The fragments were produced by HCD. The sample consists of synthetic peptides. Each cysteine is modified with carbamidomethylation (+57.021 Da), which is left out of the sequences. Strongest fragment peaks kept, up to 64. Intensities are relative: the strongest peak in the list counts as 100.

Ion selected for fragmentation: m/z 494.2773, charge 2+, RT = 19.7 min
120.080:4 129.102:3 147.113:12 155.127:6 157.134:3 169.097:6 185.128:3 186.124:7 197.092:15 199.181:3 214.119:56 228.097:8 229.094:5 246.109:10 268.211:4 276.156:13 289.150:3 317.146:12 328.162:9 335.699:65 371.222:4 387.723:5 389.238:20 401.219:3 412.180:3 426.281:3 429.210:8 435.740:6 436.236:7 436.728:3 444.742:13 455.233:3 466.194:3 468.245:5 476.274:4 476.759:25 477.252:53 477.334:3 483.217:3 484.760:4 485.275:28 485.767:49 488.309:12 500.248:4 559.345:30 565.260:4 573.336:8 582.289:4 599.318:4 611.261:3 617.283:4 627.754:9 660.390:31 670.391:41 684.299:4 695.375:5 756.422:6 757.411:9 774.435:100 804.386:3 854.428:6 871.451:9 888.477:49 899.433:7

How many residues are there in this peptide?
Peptide length = 9 residues.

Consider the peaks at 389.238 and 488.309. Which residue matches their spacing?
The spacing of 99.071 matches valine (V), whose residue mass is 99.068.

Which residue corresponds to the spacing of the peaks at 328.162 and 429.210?
Observed 101.048, residue mass 101.048, matched to threonine (T).

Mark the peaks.
| m/z | ion |
|---|---|
| 147.11 | y1 +K |
| 276.16 | y2 +E |
| 389.24 | y3 +I |
| 488.31 | y4 +V |
| 559.35 | y5 +A |
| 660.39 | y6 +T |
| 774.44 | y7 +N |
| 387.72 | y7++ |
| 888.48 | y8 +N |
| 444.74 | y8++ |
| 214.12 | b2 +VN |
| 328.16 | b3 +N |
| 429.21 | b4 +T |
| 500.25 | b5 +A |
| 599.32 | b6 +V |
| 129.10 | y1-H2O |
| 756.42 | y7-H2O |
| 757.41 | y7-NH3 |
| 871.45 | y8-NH3 |
| 435.74 | y8-H2O++ |
| 197.09 | b2-NH3 |
| 412.18 | b4-NH3 |
| 483.22 | b5-NH3 |
| 582.29 | b6-NH3 |
| 695.38 | b7-NH3 |
| 186.12 | a2 |
| 485.28 | precursor-H2O++ |
| 485.77 | precursor-NH3++ |
| 229.09 | int. NN |

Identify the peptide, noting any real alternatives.
VNNTAVIEK, probability 0.99

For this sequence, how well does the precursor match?
The computed m/z is 494.2771; the error is therefore +0.4 ppm.

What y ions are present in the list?
y1, y2, y3, y4, y5, y6, y7 and y8.